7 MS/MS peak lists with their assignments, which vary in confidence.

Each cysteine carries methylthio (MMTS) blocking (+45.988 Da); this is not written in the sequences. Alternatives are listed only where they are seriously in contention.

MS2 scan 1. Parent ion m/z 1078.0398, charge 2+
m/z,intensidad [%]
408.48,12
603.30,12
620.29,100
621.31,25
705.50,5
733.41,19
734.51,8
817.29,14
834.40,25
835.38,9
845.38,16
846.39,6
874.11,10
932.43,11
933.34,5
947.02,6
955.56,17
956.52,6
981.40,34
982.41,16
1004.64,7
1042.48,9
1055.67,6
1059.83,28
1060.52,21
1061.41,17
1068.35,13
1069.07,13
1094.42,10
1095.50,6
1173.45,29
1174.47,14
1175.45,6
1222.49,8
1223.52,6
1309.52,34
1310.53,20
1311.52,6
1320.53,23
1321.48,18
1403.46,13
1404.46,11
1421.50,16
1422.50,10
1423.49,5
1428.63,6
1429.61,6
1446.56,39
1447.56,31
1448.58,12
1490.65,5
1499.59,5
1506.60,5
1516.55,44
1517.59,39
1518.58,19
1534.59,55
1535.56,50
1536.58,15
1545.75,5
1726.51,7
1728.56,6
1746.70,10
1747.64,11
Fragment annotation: 620.29 is y5, 733.41 is y6, 834.40 is y7, 981.40 is y8, 1094.42 is y9, 1222.49 is y10, 1309.52 is y11, 1446.56 is y12, 1545.75 is y13, 955.56 is y16²⁺, 845.38 is b7, 932.43 is b8, 1060.52 is b9, 1173.45 is b10, 1320.53 is b11, 1421.50 is b12, 1534.59 is b13, 1004.64 is b17²⁺, 1428.63 is y12-H2O, 1042.48 is b9-H2O, 1403.46 is b12-H2O, 1516.55 is b13-H2O, 1506.60 is a13, 817.29 is a7 or y7-NH3, 874.11 is y15²⁺ or b15²⁺, 1746.70 is y15 or b15, 1068.35 is p-H2O²⁺, 621.31 is y5 M+1, 734.51 is y6 M+1, 835.38 is y7 M+1, 846.39 is b7 M+1, 933.34 is b8 M+1, 982.41 is y8 M+1, 1061.41 is b9 M+1, 1095.50 is y9 M+1, 1174.47 is b10 M+1, 1223.52 is y10 M+1, 1310.53 is y11 M+1, 1321.48 is b11 M+1, 1404.46 is b12-H2O M+1, 1422.50 is b12 M+1, 1447.56 is y12 M+1, 1517.59 is b13-H2O M+1, 1535.56 is b13 M+1
Best hit: MLYNSVHSQIFTLPDNFK via the M+1 peak
P(correct): 99%
Bonds covered: 11 of 17

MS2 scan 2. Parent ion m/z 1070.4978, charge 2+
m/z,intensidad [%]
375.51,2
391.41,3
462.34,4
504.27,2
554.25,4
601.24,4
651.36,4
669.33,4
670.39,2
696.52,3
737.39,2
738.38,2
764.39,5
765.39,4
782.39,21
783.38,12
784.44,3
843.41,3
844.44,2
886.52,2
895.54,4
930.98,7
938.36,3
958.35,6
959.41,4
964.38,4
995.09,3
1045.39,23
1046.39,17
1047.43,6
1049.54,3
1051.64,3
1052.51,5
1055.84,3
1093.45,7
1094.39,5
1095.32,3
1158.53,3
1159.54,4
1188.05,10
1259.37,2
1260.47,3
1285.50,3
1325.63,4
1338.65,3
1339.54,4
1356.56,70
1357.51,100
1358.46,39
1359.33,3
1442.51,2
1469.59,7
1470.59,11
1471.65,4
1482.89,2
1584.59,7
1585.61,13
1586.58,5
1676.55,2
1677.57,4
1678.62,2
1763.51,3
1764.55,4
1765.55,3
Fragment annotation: 843.41 is y7, 958.35 is y8, 1045.39 is y9, 1158.53 is y10, 1356.56 is y12, 1469.59 is y13, 1584.59 is y14, 554.25 is b5, 782.39 is b7, 1093.45 is b10, 1442.51 is b13, 1676.55 is b15, 1338.65 is y12-H2O, 1339.54 is y12-NH3, 764.39 is b7-H2O, 783.38 is b7 M+1, 844.44 is y7 M+1, 959.41 is y8 M+1, 1046.39 is y9 M+1, 1094.39 is b10 M+1
Best hit: DYAGFDLPTLSDFSFSPMK via the M+2 peak
P(correct): 99%
Bonds covered: 9 of 18

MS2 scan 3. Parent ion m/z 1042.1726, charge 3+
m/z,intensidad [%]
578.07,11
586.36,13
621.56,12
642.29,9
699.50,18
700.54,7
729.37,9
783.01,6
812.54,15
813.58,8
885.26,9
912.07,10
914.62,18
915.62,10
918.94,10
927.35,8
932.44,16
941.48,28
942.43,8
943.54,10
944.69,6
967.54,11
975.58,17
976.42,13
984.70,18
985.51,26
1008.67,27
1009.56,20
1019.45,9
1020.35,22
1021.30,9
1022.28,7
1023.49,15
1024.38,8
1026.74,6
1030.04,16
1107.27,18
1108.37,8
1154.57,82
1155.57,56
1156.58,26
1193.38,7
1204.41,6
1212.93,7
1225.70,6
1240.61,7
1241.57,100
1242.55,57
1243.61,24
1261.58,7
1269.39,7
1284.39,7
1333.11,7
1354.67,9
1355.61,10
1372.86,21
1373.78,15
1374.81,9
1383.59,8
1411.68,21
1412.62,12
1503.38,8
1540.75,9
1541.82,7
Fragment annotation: 586.36 is y5, 699.50 is y6, 812.54 is y7, 943.54 is y8, 1154.57 is y10, 1241.57 is y11, 621.56 is y11²⁺, 1354.67 is y12, 1411.68 is y13, 1540.75 is y14, 1008.67 is y18²⁺, 1372.86 is y26²⁺, 1020.35 is b10, 1107.27 is b11, 1204.41 is b12, 941.48 is b18²⁺, 984.70 is b19²⁺, 1212.93 is b23²⁺, 642.29 is b6-H2O, 932.44 is b18-H2O²⁺, 885.26 is y16²⁺ or b17²⁺, 700.54 is y6 M+1, 813.58 is y7 M+1, 944.69 is y8 M+1, 1021.30 is b10 M+1, 1108.37 is b11 M+1, 1155.57 is y10 M+1, 1242.55 is y11 M+1, 1355.61 is y12 M+1, 1412.62 is y13 M+1, 1541.82 is y14 M+1
Best hit: YSKPPSSSADSPCTQEGISPNMLLNLIAR via the M+2 peak
P(correct): 50%
Other contenders: YSKPPSSSADSPCTQEGISPN(deam)MLLNLIAR via the M+1 peak 35%; YSKPPSSSADSPCTQ(deam)EGISPNMLLNLIAR via the M+1 peak 5%

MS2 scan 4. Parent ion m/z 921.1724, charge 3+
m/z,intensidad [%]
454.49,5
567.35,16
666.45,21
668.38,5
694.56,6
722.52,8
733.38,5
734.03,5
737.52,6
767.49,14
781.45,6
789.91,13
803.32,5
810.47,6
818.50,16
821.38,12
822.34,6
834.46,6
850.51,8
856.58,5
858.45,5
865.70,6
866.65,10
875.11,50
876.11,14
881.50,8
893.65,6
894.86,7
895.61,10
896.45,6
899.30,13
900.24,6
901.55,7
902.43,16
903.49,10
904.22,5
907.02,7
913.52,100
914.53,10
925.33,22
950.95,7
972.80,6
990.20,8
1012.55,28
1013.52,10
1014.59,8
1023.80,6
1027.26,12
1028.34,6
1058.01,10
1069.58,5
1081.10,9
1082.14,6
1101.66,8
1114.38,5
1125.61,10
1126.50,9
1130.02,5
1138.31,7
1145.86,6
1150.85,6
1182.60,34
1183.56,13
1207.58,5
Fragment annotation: 913.52 is y9, 1012.55 is y10, 1125.61 is y11, 1182.60 is y12, 899.30 is b7, 1027.26 is b8, 733.38 is b12²⁺, 789.91 is b13²⁺, 818.50 is b14²⁺, 875.11 is b15²⁺, 1101.66 is b20²⁺, 1207.58 is b22²⁺, 900.24 is b7 M+1, 914.53 is y9 M+1, 1013.52 is y10 M+1, 1028.34 is b8 M+1, 1126.50 is y11 M+1, 1183.56 is y12 M+1
Best hit: FTDEDYQKPLEVLGLVPSAVVIVTK via the M+1 peak
P(correct): 90%
Bonds covered: 9 of 24

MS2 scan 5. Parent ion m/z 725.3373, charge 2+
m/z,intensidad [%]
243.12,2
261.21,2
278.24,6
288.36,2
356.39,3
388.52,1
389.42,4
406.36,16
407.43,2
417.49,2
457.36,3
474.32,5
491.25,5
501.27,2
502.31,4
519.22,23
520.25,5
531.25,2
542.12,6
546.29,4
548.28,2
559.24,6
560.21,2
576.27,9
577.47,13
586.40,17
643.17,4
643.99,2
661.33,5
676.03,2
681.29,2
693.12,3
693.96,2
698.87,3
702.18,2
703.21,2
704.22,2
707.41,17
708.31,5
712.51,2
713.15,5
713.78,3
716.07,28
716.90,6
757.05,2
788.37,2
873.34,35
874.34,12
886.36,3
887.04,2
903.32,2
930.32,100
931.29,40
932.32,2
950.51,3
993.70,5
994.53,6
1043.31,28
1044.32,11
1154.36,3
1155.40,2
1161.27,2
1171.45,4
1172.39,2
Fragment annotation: 288.36 is y2, 546.29 is y4, 661.33 is y5, 873.34 is y7, 930.32 is y8, 1043.31 is y9, 1171.45 is y10, 586.40 is y10²⁺, 278.24 is b2, 406.36 is b3, 519.22 is b4, 576.27 is b5, 788.37 is b7, 903.32 is b8, 577.47 is y10-H2O²⁺, 502.31 is b4-NH3, 559.24 is b5-NH3, 886.36 is b8-NH3, 491.25 is a4, 716.07 is p-H2O²⁺, 407.43 is b3 M+1, 520.25 is b4 M+1, 560.21 is b5-NH3 M+1, 874.34 is y7 M+1, 931.29 is y8 M+1, 1044.32 is y9 M+1, 1172.39 is y10 M+1
Best hit: YNQLGPDDEELR via the M+1 peak
P(correct): 99%
Bonds covered: 7 of 11

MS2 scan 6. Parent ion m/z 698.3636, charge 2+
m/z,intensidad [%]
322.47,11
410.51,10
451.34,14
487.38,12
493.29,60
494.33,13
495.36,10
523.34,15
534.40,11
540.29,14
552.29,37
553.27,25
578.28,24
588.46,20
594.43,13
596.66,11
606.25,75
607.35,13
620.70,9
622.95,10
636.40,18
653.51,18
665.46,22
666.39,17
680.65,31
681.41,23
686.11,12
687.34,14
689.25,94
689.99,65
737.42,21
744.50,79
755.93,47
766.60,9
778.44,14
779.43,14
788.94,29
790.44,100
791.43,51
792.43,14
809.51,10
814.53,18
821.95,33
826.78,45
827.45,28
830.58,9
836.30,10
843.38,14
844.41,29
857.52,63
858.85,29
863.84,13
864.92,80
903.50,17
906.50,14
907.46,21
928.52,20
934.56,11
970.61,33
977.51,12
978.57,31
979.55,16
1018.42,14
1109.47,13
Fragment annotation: 451.34 is y3, 552.29 is y4, 665.46 is y5, 778.44 is y6, 907.46 is y7, 978.57 is y8, 1109.47 is y9, 606.25 is y10²⁺, 844.41 is b8, 827.45 is b8-NH3, 928.52 is b9-NH3, 689.25 is p-H2O²⁺, 979.55 is y8 M+1
Best hit: GQTMAQ(deam)ILTEFR
P(correct): 40%
Other contenders: GQTMAQILTEFR via the M+1 peak 30%

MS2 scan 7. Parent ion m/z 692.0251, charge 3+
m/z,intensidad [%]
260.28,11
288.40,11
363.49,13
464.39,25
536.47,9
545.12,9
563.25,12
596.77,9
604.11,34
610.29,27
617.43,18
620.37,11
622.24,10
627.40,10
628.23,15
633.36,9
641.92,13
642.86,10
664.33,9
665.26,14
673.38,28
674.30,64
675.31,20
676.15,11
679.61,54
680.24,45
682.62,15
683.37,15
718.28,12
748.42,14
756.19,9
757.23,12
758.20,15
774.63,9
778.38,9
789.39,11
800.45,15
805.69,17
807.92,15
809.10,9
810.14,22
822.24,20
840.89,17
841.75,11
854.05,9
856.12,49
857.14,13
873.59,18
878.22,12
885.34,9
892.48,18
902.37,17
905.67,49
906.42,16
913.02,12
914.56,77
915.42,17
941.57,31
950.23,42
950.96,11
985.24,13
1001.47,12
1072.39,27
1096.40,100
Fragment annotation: 563.25 is y5, 822.24 is y7, 985.24 is y8, 1072.39 is y9, 914.56 is y16²⁺, 950.23 is y17²⁺, 789.39 is b8, 902.37 is b9, 1001.47 is b10, 856.12 is b16²⁺, 617.43 is b12-H2O²⁺, 545.12 is y5-H2O or b11²⁺
Best hit: SSAPIYGLLVSYMQVTDTK via the M+1 peak
P(correct): 99%
Bonds covered: 9 of 18

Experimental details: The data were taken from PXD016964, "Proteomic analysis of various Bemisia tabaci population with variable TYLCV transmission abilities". Material from Bemisia tabaci was analysed. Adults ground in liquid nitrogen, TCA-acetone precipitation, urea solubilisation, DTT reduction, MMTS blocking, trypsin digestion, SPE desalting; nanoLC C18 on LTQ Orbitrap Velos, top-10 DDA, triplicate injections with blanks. Sample details: material: whole adult insects; medium: cotton seedlings. The digestion used trypsin. Tandem mass spectra were obtained on LTQ Orbitrap Velos. Fragments were measured at unit resolution, so match them within 0.5 m/z.